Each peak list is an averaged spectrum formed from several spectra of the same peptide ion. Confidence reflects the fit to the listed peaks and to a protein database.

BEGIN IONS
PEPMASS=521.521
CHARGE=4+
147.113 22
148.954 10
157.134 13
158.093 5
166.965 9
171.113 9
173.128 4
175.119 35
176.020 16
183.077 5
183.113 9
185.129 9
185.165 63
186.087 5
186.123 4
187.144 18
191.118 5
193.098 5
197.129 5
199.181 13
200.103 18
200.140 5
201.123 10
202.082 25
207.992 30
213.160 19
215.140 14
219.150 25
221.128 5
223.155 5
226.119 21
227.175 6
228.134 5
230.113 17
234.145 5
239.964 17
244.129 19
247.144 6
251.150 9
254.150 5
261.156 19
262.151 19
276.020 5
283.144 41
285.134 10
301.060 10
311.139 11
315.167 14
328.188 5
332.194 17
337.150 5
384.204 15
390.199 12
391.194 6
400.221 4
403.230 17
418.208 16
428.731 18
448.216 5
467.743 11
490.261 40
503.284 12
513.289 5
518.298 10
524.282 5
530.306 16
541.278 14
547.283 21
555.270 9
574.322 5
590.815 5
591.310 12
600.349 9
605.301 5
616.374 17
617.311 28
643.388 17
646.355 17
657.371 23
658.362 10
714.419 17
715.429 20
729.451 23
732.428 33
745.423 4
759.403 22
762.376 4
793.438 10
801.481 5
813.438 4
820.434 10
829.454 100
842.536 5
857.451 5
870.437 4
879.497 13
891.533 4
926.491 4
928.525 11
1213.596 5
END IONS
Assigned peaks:
y1 +K	147.113
y2 +N	261.156
y3 +A	332.194
y4 +A	403.230
y5 +S	490.261
y6 +T	591.310
y8 +NG	762.376
b2 +VF	247.144
b3 +H	384.204
b9++	555.270
y2-NH3	244.129
y3-NH3	315.167
y9-H2O	857.451
a2	219.150
Hits:
- VFHADKTYFVLNGTSAANK: near certain
Modified residues: none | Calculated mass: 2082.0534 Da | Bond coverage: 10 of 18 | Source protein: Constitutive ornithine decarboxylase (speC, P21169) | Protein positions: 178-196 | Residues the ladder does not order: V1-F2, A4-F9, V10-L11, N12-G13

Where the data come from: The specimen is from Escherichia coli. Which fragmentation method? HCD.